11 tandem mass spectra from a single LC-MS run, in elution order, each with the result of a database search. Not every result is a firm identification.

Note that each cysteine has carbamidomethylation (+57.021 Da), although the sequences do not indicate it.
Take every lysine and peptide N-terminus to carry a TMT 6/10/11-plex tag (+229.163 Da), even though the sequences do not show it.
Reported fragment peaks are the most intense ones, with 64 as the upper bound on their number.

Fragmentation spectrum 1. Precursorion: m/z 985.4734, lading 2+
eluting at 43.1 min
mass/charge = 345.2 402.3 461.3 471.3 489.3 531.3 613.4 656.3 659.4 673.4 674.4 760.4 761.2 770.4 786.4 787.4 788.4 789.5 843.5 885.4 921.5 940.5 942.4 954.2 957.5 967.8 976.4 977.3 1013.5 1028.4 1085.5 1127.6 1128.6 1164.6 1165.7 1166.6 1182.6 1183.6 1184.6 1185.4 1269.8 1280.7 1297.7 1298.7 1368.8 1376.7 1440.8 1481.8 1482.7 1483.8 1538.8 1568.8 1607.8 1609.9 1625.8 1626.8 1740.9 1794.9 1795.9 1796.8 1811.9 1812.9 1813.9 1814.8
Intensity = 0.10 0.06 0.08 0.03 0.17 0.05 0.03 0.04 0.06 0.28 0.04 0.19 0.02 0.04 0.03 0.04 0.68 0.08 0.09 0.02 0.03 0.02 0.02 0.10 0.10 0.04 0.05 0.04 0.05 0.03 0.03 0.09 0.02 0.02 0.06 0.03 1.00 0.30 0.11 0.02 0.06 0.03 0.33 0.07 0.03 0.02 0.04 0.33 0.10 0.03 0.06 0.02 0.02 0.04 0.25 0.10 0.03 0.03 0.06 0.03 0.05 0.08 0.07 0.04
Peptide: DGSP(+15.99)GEPGANGLP(+15.99)GAAGER
Probability: 75%
Also possible: anything else (prob. 25%)
Matched peaks: 1182.6 [y13], 788.4 [b6], 1297.7 [b12], 1481.8 [y16], 1183.6 [y13 isotope], 673.4 [y7], 1625.8 [y18], 760.4 [a6], 489.3 [b3], 1184.6 [b11], 957.5 [y10], 345.2 [b1], 1626.8 [y18 isotope], 1482.7 [y16 isotope], 843.5 [y9], 1127.6 [b10], 789.5 [b6 isotope], 461.3 [a3], 1298.7 [b12 isotope], 1165.7 [y13-NH3], 659.4 [b5], 1795.9 [b18], 402.3 [b2], 1538.8 [b15], 1013.5 [b9], 976.4 [precursor-H2O++], 770.4 [b6-H2O], 674.4 [y7 isotope], 1609.9 [b16], 1368.8 [y15], 1085.5 [y12], 1028.4 [y11], 1796.8 [b18 isotope], 1280.7 [b12-NH3], 786.4 [y8], 471.3 [b3-H2O], 942.4 [b8], 1164.6 [y13-H2O], 1568.8 [y17], 1607.8 [y18-H2O], 940.5 [y10-NH3], 885.4 [b7], 1185.4 [b11 isotope], 1128.6 [b10 isotope]

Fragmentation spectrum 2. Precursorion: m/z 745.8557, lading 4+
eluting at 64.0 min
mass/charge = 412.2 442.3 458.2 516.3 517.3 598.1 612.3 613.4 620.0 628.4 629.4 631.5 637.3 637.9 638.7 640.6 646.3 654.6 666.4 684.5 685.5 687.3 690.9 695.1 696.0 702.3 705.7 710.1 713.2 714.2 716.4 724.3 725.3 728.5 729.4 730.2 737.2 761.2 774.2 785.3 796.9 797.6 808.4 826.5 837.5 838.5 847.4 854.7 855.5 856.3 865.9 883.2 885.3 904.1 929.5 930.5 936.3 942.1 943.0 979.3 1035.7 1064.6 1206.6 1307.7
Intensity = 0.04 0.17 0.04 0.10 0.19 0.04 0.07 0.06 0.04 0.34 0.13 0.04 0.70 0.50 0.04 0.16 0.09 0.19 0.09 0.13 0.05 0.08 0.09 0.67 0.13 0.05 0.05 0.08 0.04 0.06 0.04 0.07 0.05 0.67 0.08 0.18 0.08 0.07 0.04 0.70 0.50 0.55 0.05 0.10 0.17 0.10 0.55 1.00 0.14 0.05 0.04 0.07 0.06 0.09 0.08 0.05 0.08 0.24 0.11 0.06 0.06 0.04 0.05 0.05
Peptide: GERGP(+15.99)QGPP(+15.99)GLP(+15.99)GDDGMRGEDGEIGPR
Probability: 55%
Also possible: GERGPQGP(+15.99)P(+15.99)GLP(+15.99)GDDGMRGEDGEIGPR (prob. 15%); anything else (prob. 30%)
Localization is not certain.
Matched peaks (best match): 854.7 [b15++], 637.3 [y12++], 785.3 [b21+++], 695.1 [y13++], 847.4 [b23+++], 796.9 [b14++], 628.4 [y6], 654.6 [b11++], 837.5 [y16++], 442.3 [y4], 904.1 [b25+++], 936.3 [b26+++], 929.5 [y9], 612.3 [b4-NH3], 724.3 [b5-H2O], 883.2 [b16++], 930.5 [y9 isotope], 1307.7 [b11]

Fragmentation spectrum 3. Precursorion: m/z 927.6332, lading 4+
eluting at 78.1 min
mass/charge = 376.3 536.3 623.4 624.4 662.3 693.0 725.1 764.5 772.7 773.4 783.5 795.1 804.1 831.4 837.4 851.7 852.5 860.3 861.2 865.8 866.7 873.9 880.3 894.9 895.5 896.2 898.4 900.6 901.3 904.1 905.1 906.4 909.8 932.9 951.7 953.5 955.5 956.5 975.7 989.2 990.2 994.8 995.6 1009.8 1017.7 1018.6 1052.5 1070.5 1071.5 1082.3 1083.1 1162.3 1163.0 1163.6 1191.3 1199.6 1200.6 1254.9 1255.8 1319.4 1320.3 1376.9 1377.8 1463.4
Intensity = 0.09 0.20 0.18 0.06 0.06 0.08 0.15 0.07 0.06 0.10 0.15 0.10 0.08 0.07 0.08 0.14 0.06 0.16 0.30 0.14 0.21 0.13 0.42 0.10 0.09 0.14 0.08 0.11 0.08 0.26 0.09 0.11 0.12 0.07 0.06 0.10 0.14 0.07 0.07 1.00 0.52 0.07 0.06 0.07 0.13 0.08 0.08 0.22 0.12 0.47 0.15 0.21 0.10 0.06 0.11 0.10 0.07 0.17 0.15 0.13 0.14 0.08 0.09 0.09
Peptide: GCSECQCHEAGTLSGIGECGQEDGDCSCK picked at isotope +1
Probability: 85%
Also possible: GCSECQ(+0.98)CHEAGTLSGIGECGQEDGDCSCK (prob. 10%)
The 1 Da shift has two readings: isotope or deamidation.
Theoretical neutral mass: 3705.4934 Da
Matched peaks (best match): 989.2 [b16++], 1082.3 [b18++], 904.1 [b14++], 1070.5 [y7], 1162.3 [b19++], 536.3 [y2], 623.4 [y3], 1254.9 [b21++], 860.3 [b13++ or y22-H2O+++], 725.1 [b10++], 783.5 [y4], 955.5 [y6], 1319.4 [b22++], 1017.7 [b17++], 1071.5 [y7 isotope], 1199.6 [y8], 376.3 [y1], 837.4 [y12++], 693.0 [y10++], 804.1 [b12++], 1052.5 [y7-H2O], 898.4 [y5], 1376.9 [b23++], 956.5 [y6 isotope], 1200.6 [y8 isotope], 994.8 [y16++], 624.4 [y3 isotope]

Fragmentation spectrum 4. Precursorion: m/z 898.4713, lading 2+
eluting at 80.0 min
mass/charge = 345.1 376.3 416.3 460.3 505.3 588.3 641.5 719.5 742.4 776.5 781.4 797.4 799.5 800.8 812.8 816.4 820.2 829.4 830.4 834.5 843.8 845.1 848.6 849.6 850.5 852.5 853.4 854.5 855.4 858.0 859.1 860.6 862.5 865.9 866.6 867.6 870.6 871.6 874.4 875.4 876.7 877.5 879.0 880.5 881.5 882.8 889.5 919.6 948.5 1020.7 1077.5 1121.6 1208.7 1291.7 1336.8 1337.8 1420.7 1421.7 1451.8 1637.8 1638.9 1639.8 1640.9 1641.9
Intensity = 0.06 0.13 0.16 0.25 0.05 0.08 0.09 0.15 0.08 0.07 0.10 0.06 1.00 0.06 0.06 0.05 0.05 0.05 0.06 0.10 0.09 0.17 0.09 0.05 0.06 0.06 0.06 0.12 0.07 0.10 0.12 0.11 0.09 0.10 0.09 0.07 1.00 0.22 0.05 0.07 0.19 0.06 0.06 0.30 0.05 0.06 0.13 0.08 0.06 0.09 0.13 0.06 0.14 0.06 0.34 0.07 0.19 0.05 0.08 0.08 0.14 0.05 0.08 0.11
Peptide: DN(+0.98)GASTTAETLEK
Probability: 99%
Theoretical neutral mass: 1794.9253 Da
Matched peaks: 1336.8 [y11], 460.3 [b2], 1420.7 [b12], 719.5 [y4], 1208.7 [y9], 889.5 [precursor-H2O++], 1077.5 [b9], 376.3 [y1], 848.6 [y5], 1020.7 [y7], 1451.8 [y12], 588.3 [b4], 919.6 [y6], 1337.8 [y11 isotope], 776.5 [b6], 345.1 [b1], 948.5 [b8], 1291.7 [b11], 1121.6 [y8], 877.5 [b7], 505.3 [y2], 1421.7 [b12 isotope]

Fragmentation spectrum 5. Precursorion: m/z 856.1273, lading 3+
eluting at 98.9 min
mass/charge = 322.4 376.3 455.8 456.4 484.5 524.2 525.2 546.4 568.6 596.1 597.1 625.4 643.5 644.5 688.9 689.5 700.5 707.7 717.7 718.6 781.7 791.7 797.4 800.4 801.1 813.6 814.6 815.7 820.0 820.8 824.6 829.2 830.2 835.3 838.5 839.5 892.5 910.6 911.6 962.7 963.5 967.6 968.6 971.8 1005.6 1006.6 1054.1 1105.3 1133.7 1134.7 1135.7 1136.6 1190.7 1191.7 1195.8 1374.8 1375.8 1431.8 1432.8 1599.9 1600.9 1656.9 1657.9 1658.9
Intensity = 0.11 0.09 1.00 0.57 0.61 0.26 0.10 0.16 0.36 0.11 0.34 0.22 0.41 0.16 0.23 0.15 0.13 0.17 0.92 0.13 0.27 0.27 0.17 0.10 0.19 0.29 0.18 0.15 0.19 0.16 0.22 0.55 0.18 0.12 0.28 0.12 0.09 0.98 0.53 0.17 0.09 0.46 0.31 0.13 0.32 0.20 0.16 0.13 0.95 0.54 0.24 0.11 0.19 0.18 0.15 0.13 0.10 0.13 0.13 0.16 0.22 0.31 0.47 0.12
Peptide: AGP(+15.99)P(+15.99)GPPGLQGPSGPAGPP(+15.99)GPP(+15.99)GK
Probability: 60%
Also possible: AGPP(+15.99)GPP(+15.99)GLQGPSGPAGPP(+15.99)GPP(+15.99)GK (prob. 10%); anything else (prob. 30%)
Localization is not certain.
Matched peaks (best match): 455.8 [y7++], 910.6 [y7], 1133.7 [y23++ or b10], 717.7 [y14++], 484.5 [y8++], 829.2 [b17++], 911.6 [y7 isotope], 967.6 [y8], 643.5 [y4], 568.6 [y10++], 597.1 [y11++], 1005.6 [b9], 1656.9 [b17], 968.6 [y8 isotope], 813.6 [y6], 791.7 [b16-H2O++], 781.7 [y15++], 1135.7 [y10], 688.9 [y13++], 625.4 [y4-H2O], 1006.6 [b9 isotope], 820.0 [b17-H2O++], 1190.7 [b11], 814.6 [y6 isotope], 1191.7 [b11 isotope], 962.7 [b20++], 546.4 [y3], 1599.9 [b16], 1105.3 [y22++], 1431.8 [b14], 1432.8 [b14 isotope], 700.5 [y5], 1374.8 [b13], 1136.6 [y10 isotope], 596.1 [b11++], 322.4 [y4++], 800.4 [b16++], 1375.8 [b13 isotope], 892.5 [b8], 376.3 [y1]

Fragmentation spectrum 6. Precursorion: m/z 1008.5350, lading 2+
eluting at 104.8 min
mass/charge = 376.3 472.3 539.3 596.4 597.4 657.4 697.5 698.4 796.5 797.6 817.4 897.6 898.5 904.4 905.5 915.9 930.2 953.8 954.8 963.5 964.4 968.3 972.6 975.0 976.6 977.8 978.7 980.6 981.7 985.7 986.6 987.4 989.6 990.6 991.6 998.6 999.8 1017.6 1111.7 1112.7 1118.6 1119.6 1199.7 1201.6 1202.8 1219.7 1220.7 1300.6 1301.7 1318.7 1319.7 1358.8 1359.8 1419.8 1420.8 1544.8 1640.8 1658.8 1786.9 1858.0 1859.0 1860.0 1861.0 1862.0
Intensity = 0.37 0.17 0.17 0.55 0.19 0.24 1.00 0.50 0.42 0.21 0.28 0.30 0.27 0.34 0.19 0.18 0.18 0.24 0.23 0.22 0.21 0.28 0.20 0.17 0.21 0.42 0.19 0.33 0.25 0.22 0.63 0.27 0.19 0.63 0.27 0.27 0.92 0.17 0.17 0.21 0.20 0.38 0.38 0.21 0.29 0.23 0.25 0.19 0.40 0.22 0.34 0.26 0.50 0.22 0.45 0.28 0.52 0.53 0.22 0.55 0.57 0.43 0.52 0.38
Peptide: QNGQCSLTTVTGYK picked at isotope +1
Probability: 99%
Theoretical neutral mass: 2014.0559 Da
Matched peaks: 697.5 [y4], 596.4 [y3], 698.4 [y4 isotope], 796.5 [y5], 1301.7 [b10-NH3], 376.3 [y1], 904.4 [b6], 897.6 [y6], 817.4 [b5], 998.6 [y7], 1358.8 [y10], 657.4 [b4], 1219.7 [b9], 1419.8 [b11], 1318.7 [b10], 797.6 [y5 isotope], 1201.6 [b9-H2O], 1118.6 [b8], 597.4 [y3 isotope], 1300.6 [b10-H2O], 905.5 [b6 isotope], 1111.7 [y8], 539.3 [y2], 1017.6 [b7], 472.3 [b2]

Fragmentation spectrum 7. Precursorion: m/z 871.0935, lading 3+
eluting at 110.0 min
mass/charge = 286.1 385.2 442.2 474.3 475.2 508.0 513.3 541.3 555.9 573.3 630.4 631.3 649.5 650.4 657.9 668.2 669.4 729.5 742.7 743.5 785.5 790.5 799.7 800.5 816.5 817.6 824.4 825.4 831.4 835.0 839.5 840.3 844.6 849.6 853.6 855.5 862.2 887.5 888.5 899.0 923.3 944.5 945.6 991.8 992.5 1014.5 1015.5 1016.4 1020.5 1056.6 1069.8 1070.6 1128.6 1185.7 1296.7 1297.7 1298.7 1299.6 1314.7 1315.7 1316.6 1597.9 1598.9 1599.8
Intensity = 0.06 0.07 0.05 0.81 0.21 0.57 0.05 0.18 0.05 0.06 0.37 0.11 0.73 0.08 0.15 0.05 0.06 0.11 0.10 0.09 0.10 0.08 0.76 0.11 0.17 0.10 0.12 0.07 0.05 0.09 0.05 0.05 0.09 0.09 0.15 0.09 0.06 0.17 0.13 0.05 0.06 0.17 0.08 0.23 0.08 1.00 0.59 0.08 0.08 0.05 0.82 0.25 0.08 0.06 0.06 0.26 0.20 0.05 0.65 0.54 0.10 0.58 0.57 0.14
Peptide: TGELGEAGPSGEP(+15.99)GIP(+15.99)GDVGVP(+15.99)GER
Probability: 70%
Also possible: anything else (prob. 30%)
Matched peaks: 1014.5 [y10], 1069.8 [b21++], 474.3 [y4], 799.7 [b15++], 649.5 [y13++], 1314.7 [b12], 1015.5 [y10 isotope], 1597.9 [b15], 1598.9 [b15 isotope], 508.0 [y10++], 1315.7 [b12 isotope], 630.4 [y6 or b4], 1297.7 [y13], 991.8 [b19++ or y21++], 475.2 [y4 isotope], 1298.7 [y13 isotope], 887.5 [b7], 944.5 [b8], 816.5 [b6], 657.9 [b12++], 729.5 [y7], 742.7 [y15++ or b14++], 817.6 [b6 isotope], 844.6 [y8], 790.5 [b15-H2O++], 1020.5 [b20++], 945.6 [b8 isotope], 1128.6 [b10], 669.4 [b5-H2O], 286.1 [y2-H2O], 1185.7 [b11], 1296.7 [b12-H2O], 573.3 [y5]

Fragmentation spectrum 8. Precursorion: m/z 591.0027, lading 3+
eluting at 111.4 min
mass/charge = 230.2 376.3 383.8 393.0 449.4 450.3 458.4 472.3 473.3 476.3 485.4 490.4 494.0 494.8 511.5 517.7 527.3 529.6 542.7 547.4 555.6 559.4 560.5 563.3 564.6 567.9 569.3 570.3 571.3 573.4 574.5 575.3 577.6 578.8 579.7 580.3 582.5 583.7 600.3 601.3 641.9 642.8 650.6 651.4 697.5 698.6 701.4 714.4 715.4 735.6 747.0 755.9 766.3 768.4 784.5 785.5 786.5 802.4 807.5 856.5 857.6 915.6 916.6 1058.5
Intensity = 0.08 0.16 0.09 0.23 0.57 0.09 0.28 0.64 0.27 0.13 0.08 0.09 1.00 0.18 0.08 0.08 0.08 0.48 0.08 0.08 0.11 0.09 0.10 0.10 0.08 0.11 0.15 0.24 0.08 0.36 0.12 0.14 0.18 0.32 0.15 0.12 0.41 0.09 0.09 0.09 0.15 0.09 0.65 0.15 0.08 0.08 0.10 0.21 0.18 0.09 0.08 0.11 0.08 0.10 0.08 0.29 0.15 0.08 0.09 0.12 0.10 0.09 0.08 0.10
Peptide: LQETTLAANQPLSR
Probability: 99%
Theoretical neutral mass: 1769.9839 Da
Specificity: one end was not made by the enzyme
Matched peaks: 494.0 [b7++], 650.6 [b10++], 472.3 [y4], 529.6 [b8++], 582.5 [b3-H2O or y5-H2O], 785.5 [y7], 473.3 [y4 isotope], 714.4 [y6], 786.5 [y7 isotope], 856.5 [y8], 701.4 [b4], 915.6 [b6], 600.3 [y5 or b3], 802.4 [b5], 784.5 [b5-H2O]

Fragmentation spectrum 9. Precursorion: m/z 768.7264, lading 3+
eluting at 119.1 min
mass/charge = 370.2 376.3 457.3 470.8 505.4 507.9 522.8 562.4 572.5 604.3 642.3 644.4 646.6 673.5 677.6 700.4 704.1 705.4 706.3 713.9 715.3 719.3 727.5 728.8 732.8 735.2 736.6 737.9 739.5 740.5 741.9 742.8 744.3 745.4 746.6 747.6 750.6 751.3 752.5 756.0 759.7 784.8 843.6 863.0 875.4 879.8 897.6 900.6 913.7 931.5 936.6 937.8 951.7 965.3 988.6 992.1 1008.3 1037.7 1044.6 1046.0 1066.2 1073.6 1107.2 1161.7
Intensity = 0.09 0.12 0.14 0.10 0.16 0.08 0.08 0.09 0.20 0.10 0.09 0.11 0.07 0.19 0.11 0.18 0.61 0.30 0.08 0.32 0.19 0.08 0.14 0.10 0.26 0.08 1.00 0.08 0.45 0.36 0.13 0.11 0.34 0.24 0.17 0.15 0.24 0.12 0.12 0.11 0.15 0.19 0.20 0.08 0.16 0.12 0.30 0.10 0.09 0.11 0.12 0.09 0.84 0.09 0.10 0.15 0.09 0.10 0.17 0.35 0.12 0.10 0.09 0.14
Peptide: SGAQATWTEVSW(+31.99)PHEK
Probability: 90%
Theoretical neutral mass: 2303.1588 Da
Matched peaks: 739.5 [y4], 1044.6 [y6], 505.4 [y2], 1161.7 [b9], 376.3 [y1], 644.4 [b5], 931.5 [b7], 900.6 [b14++], 642.3 [y3], 965.3 [b15++], 522.8 [y6++]

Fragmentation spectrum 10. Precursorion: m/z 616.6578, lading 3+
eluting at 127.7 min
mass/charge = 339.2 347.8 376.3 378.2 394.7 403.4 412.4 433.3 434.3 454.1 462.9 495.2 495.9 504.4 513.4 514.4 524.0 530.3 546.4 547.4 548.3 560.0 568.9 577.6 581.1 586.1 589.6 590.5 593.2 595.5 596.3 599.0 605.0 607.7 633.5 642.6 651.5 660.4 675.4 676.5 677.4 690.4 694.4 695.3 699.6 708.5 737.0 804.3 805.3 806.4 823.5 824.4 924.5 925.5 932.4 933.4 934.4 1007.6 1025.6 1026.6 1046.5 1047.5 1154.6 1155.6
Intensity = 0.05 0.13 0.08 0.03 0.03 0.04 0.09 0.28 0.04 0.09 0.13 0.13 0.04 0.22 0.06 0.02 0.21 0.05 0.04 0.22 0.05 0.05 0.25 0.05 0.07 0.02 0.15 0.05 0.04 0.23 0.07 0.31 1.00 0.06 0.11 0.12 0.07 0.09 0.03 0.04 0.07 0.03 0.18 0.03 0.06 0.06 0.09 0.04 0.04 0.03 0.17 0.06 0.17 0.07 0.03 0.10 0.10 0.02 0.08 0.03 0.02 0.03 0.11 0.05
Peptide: W(+31.99)VIYTTEM(+15.99)NGK
Probability: 80%
Also possible: anything else (prob. 20%)
Matched peaks: 433.3 [y2], 568.9 [b7-H2O++], 504.4 [b6-H2O++ or y7-H2O++], 547.4 [y3], 694.4 [y4], 823.5 [y5 or b4], 924.5 [y6 or b5], 347.8 [y4++], 462.9 [y6++ or b5++], 1154.6 [b7], 412.4 [y5++], 737.0 [b10++], 660.4 [b3], 376.3 [y1], 1025.6 [b6 or y7], 677.4 [y4-NH3], 708.5 [b9++], 1155.6 [b7 isotope], 548.3 [y3 isotope], 676.5 [y4-H2O], 434.3 [y2 isotope], 695.3 [y4 isotope]

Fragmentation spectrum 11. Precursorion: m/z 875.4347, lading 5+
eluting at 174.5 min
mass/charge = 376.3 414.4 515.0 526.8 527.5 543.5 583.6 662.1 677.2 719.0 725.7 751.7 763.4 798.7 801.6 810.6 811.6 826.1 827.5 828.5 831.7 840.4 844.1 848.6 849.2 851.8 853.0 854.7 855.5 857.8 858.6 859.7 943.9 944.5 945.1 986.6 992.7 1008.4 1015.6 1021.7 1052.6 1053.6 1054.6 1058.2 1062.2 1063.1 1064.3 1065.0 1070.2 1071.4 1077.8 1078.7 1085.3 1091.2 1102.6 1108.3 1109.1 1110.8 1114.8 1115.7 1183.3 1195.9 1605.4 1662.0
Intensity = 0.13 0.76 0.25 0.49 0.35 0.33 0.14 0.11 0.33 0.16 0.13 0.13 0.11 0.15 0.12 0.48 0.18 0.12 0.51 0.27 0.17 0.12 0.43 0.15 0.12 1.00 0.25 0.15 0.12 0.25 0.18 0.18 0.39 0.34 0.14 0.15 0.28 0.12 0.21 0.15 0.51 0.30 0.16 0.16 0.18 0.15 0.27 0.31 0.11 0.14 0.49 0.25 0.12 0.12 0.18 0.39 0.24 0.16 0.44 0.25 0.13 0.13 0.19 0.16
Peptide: GRTGDSGPAGPP(+15.99)GPP(+15.99)GPP(+15.99)GPP(+15.99)GPPSGGYDFSFLPQPPQEK
Probability: 30%
Also possible: anything else (prob. 70%)
Matched peaks: 414.4 [y5++], 827.5 [y5], 1052.6 [y7], 1077.8 [b22++], 526.8 [y7++], 810.6 [b16++], 943.9 [b19++], 543.5 [b10++], 677.2 [b13++], 1053.6 [y7 isotope], 992.7 [b20++], 828.5 [y5 isotope], 515.0 [b9++], 1062.2 [y17++], 831.7 [y12++], 1110.8 [y18++], 1662.0 [y12], 376.3 [y1], 725.7 [b14++], 1195.9 [y20++]

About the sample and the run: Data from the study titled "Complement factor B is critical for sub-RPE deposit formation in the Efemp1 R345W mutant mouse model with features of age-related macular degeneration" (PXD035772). Organism(s): Mus musculus. The study tests whether alternative complement pathway factor B (Cfb) is needed for sub-RPE deposit formation in Efemp1 R345W knock-in mice, a model with features of age-related macular degeneration. Eye proteomes from aged mice of different genotypes were compared by TMT11 multiplexed quantitative proteomics. All runs are fractions of one pooled labelled sample. Cleavage enzyme: trypsin. Instrument: Orbitrap Fusion Lumos; fragmentation: CID. Expect fragment mass errors of up to 0.5 m/z.